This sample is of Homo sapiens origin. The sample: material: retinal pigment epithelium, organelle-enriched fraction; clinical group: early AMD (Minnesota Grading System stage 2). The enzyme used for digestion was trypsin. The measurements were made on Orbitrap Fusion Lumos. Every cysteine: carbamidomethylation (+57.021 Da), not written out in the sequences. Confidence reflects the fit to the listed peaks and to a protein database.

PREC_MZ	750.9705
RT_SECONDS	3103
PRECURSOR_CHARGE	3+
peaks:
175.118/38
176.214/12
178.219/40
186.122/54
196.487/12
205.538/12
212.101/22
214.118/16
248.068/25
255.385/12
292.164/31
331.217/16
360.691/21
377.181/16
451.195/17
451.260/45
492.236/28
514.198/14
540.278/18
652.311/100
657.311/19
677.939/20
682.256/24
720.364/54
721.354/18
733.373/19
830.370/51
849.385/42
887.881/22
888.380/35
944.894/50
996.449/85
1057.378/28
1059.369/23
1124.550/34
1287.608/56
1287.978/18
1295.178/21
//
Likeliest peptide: DSCNDSMQSYDLDYPERR [fairly confident, 90%]
PTMs: only the fixed ones
Chemical formula: C90H135N27O37S2
Calculated mass: 2249.8954 Da
Error: -2.5 ppm
Bond coverage: 7 of 17
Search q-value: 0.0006
From protein: Protein unc-13 homolog B (UNC13B, O14795)
Residues: 234-251
Protein's organism: Homo sapiens
Fragment assignments:
y(1): 175.118
y(2): 331.217
y(5)^2: 360.691
y(4)-NH3: 540.278
y(10)^2: 657.311
y(13)^2: 830.370
y(14)^2: 887.881
y(14)^2+i: 888.380
y(15)^2: 944.894
Likely also present: NVYKFELDTSER, 2+, precursor 750.87. Ions: b(2) 214.118, b(3) 377.181, y(4) 492.236, y(7) 849.385, y(8) 996.449, y(9) 1124.550, y(10) 1287.608